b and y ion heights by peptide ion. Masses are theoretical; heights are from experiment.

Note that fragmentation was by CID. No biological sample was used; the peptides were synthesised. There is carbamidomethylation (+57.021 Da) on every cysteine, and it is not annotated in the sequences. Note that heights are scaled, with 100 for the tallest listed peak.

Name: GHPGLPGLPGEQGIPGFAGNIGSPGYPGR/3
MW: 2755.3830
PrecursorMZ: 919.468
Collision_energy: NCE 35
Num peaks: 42
329.193 18 y3
462.246 3 b5
492.257 2 y4
549.278 2 y5
570.793 2 b12 2+
599.304 9 b13 2+
646.331 41 y6
655.846 43 b14 2+
704.373 2 b15 2+
723.860 72 y15 2+
729.404 10 b8
733.363 14 y7
780.402 2 y16 2+
790.384 36 y8
806.418 15 b17 2+
808.913 2 y17 2+
841.936 23 b18 2+
870.447 7 b19 2+
872.942 1 y18 2+
883.478 1 b10
903.468 5 y9
927.468 1 b20 2+
984.010 55 b21 2+
1012.521 23 b11
1014.500 18 y21 2+
1017.511 4 y10
1056.037 56 b23 2+
1074.533 15 y11
1104.563 1 b24 2+
1133.074 5 b25 2+
1140.580 2 b12
1145.570 10 y12
1148.079 4 y24 2+
1197.601 4 b13
1214.606 100 b26 2+
1281.659 4 y27 2+
1291.643 2 b28 2+
1292.638 3 y13
1310.685 54 b14
1349.660 1 y14
1350.188 1 y28 2+
1446.712 50 y15

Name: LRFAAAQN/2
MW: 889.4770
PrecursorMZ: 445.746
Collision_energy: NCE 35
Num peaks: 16
133.061 16 y1
244.653 1 b4 2+
261.119 15 y2
270.192 14 b2
315.690 9 b6 2+
332.156 18 y3
379.719 24 b7 2+
389.204 4 y7 2+
403.194 11 y4
417.261 100 b3
474.231 2 y5
488.298 19 b4
559.335 42 b5
621.299 17 y6
630.372 40 b6
758.431 100 b7

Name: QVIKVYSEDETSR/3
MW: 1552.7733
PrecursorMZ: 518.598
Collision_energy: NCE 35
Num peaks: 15
182.103 10 y3 2+
235.160 10 b4 2+
262.151 10 y2
304.138 14 y5 2+
363.199 43 y3
412.175 24 y7 2+
474.263 10 b8 2+
492.241 43 y4
493.707 29 y8 2+
543.241 10 y9 2+
607.268 100 y5
663.830 95 y11 2+
713.365 10 y12 2+
736.311 19 y6
823.343 24 y7

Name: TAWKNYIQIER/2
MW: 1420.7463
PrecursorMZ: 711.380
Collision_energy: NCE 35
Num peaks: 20
304.162 3 y2
359.171 8 b3
417.246 8 y3
487.266 3 b4
532.298 15 y8 2+
545.304 18 y4
601.309 8 b5
624.325 1 b10 2+
625.338 73 y9 2+
658.388 20 y5
660.857 9 y10 2+
764.373 6 b6
821.452 31 y6
877.457 6 b7
935.495 100 y7
1005.515 4 b8
1063.589 24 y8
1118.599 2 b9
1247.642 5 b10
1249.669 3 y9

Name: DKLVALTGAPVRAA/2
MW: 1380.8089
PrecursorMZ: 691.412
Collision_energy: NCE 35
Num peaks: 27
244.129 4 b2
317.193 5 y3
321.190 2 y7 2+
357.213 12 b3
416.262 3 y4
428.256 7 y9 2+
456.282 27 b4
483.785 2 b10 2+
513.314 63 y5
527.319 23 b5
533.319 1 b11 2+
569.851 2 y12 2+
584.352 30 y6
611.369 22 b12 2+
633.898 28 y13 2+
640.403 42 b6
641.373 98 y7
646.888 38 b13 2+
741.451 36 b7
742.421 100 y8
798.472 13 b8
855.505 50 y9
869.509 40 b9
926.542 92 y10
1025.610 46 y11
1065.630 7 b11
1138.694 21 y12

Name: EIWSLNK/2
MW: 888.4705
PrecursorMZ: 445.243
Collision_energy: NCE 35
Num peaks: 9
147.113 4 y1
243.134 10 b2
261.156 40 y2
324.179 64 y5 2+
374.240 26 y3
429.213 2 b3
461.272 100 y4
629.329 2 b5
647.351 54 y5

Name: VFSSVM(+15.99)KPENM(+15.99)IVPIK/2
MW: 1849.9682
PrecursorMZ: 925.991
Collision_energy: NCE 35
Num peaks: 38
334.176 3 b3
357.250 73 y3
421.208 4 b4
456.318 11 y4
480.265 3 y8 2+
511.255 1 b9 2+
520.277 7 b5
528.792 3 y9 2+
568.276 6 b10 2+
569.402 7 y5
641.794 6 b11 2+
666.357 13 y11 2+
667.312 10 b6
698.336 7 b12 2+
715.891 13 y12 2+
716.438 10 y6
747.870 9 b13 2+
759.407 13 y13 2+
795.407 21 b7
796.397 13 b14 2+
802.923 27 y14 2+
830.480 17 y7
852.939 23 b15 2+
876.457 26 y15 2+
892.460 7 b8
959.523 3 y8
1021.502 13 b9
1056.576 100 y9
1135.545 3 b10
1184.671 26 y10
1282.581 4 b11
1331.706 27 y11
1395.665 10 b12
1430.775 56 y12
1494.733 100 b13
1517.807 3 y13
1591.786 7 b14
1704.870 24 b15

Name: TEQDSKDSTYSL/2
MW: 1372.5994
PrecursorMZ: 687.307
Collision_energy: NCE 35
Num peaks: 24
219.134 36 y2
231.098 13 b2
359.156 11 b3
382.197 21 y3
446.188 1 b8 2+
474.183 17 b4
483.245 8 y4
496.712 2 b9 2+
508.233 2 y9 2+
561.215 37 b5
570.277 7 y5
572.262 100 y10 2+
578.244 27 b10 2+
621.760 72 b11 2+
636.783 11 y11 2+
804.337 8 b7
813.399 12 y7
891.369 16 b8
900.431 27 y8
992.417 43 b9
1015.458 34 y9
1143.516 39 y10
1155.480 98 b10
1242.512 3 b11

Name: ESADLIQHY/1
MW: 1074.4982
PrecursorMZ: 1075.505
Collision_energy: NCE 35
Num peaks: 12
319.140 12 y2
403.146 2 b4
447.199 19 y3
516.230 6 b5
560.283 15 y4
629.314 10 b6
673.367 39 y5
757.373 12 b7
788.394 11 y6
859.431 12 y7
894.432 100 b8
946.463 13 y8

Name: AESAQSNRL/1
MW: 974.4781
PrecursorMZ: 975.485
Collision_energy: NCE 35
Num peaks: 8
402.246 2 y3
487.215 2 b5
489.278 2 y4
574.247 2 b6
617.337 2 y5
688.374 6 y6
775.406 100 y7
844.391 23 b8

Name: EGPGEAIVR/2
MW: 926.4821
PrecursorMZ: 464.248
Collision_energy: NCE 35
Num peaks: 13
175.119 26 y1
274.187 51 y2
284.124 32 b3
341.146 1 b4
371.216 76 y7 2+
387.271 36 y3
399.727 4 y8 2+
458.309 100 y4
587.351 17 y5
644.373 5 y6
654.309 2 b7
741.425 3 y7
753.378 2 b8